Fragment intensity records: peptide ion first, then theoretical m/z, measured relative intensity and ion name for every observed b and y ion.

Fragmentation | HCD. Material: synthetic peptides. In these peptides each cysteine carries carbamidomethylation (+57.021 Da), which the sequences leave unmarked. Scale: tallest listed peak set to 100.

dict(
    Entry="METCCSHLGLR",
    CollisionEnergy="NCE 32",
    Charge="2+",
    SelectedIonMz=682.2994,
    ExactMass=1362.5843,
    data=[
    (175.12, 15, "y1+"),
    (261.09, 24, "b2+"),
    (345.22, 27, "y3+"),
    (362.14, 9, "b3+"),
    (458.31, 17, "y4+"),
    (501.73, 13, "y8++"),
    (552.26, 42, "y9++"),
    (595.37, 14, "y5+"),
    (616.78, 9, "y10++"),
    (682.40, 100, "y6+"),
    (842.43, 30, "y7+"),
    (906.29, 3, "b7+"),
    (1002.46, 27, "y8+"),
    (1019.37, 3, "b8+"),
    (1103.51, 38, "y9+"),
    (1232.55, 4, "y10+")
]
)

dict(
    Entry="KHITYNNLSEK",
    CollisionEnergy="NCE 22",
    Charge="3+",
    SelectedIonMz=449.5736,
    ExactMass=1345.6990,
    data=[
    (147.11, 17, "y1+"),
    (238.64, 5, "y4++"),
    (240.65, 9, "b4++"),
    (266.16, 9, "b2+"),
    (276.16, 6, "y2+"),
    (295.66, 6, "y5++"),
    (322.18, 14, "b5++"),
    (352.68, 7, "y6++"),
    (363.19, 100, "y3+"),
    (379.20, 15, "b6++"),
    (379.25, 18, "b3+"),
    (434.21, 15, "y7++"),
    (436.22, 45, "b7++"),
    (476.27, 53, "y4+"),
    (480.29, 13, "b4+"),
    (484.74, 20, "y8++"),
    (492.77, 19, "b8++"),
    (536.28, 4, "b9++"),
    (541.28, 6, "y9++"),
    (590.31, 49, "y5+"),
    (600.80, 8, "b10++"),
    (609.81, 7, "y10++"),
    (643.36, 11, "b5+"),
    (704.36, 38, "y6+"),
    (757.40, 8, "b6+"),
    (867.42, 9, "y7+"),
    (871.44, 12, "b7+"),
    (968.47, 2, "y8+")
]
)

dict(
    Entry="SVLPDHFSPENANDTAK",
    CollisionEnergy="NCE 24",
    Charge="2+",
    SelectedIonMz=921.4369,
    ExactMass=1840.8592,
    data=[
    (147.11, 4, "y1+"),
    (187.11, 10, "b2+"),
    (218.15, 4, "y2+"),
    (300.19, 6, "b3+"),
    (319.20, 9, "y3+"),
    (434.22, 1, "y4+"),
    (649.33, 7, "b6+"),
    (665.80, 12, "y12++"),
    (723.32, 1, "y13++"),
    (733.35, 4, "y7+"),
    (771.84, 100, "y14++"),
    (796.40, 11, "b7+"),
    (828.39, 28, "y15++"),
    (862.39, 1, "y8+"),
    (877.92, 1, "y16++"),
    (883.43, 11, "b8+"),
    (959.44, 19, "y9+"),
    (1046.47, 22, "y10+"),
    (1193.54, 12, "y11+"),
    (1223.57, 1, "b11+"),
    (1294.61, 1, "b12+"),
    (1330.60, 2, "y12+"),
    (1445.63, 3, "y13+"),
    (1523.68, 4, "b14+"),
    (1542.68, 10, "y14+")
]
)

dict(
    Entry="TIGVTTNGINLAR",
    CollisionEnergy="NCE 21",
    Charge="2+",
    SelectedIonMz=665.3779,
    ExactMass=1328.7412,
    data=[
    (175.12, 9, "y1+"),
    (215.14, 47, "b2+"),
    (246.16, 8, "y2+"),
    (272.16, 28, "b3+"),
    (359.24, 4, "y3+"),
    (371.23, 37, "b4+"),
    (472.28, 10, "b5+"),
    (473.28, 16, "y4+"),
    (480.27, 9, "y9++"),
    (529.80, 3, "y10++"),
    (558.31, 35, "y11++"),
    (573.32, 4, "b6+"),
    (586.37, 5, "y5+"),
    (614.85, 5, "y12++"),
    (643.39, 20, "y6+"),
    (687.37, 3, "b7+"),
    (757.43, 21, "y7+"),
    (858.48, 43, "y8+"),
    (959.53, 100, "y9+"),
    (971.52, 6, "b10+"),
    (1058.60, 5, "y10+"),
    (1084.60, 3, "b11+"),
    (1115.62, 81, "y11+")
]
)